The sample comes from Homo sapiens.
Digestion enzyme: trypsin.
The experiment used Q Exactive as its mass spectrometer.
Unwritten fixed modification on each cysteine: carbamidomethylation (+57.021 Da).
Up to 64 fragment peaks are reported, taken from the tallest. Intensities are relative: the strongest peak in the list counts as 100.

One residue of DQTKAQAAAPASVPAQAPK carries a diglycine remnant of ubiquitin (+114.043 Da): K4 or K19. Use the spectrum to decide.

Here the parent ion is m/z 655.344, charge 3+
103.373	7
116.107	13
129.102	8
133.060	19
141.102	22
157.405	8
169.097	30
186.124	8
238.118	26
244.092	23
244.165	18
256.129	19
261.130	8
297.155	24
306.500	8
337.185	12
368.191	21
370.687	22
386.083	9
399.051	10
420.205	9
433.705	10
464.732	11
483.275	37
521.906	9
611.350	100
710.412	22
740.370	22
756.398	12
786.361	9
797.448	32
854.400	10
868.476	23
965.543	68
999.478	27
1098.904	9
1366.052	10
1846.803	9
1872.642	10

It is K4, and not K19, that fits y10 2+ at 483.275, y6 at 611.350 and y10 at 965.543. So it is K4: DQTK[GG]AQAAAPASVPAQAPK.

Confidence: 99%
Fragment matches: 611.350 = y6 | 965.543 = y10 | 483.275 = y10 2+ | 797.448 = y8 | 169.097 = int. AP | 999.478 = b9 | 238.118 = int. PAS-H2O | 297.155 = int. PAQ | 868.476 = y9 | 244.092 = b2 | 141.102 = int. AP-CO | 710.412 = y7 | 368.191 = int. PAQA | 256.129 = int. PAS | 244.165 = y2 | 464.732 = b8 2+ | 786.361 = b6 | 420.205 = b7-H2O 2+ | 129.102 = y1-H2O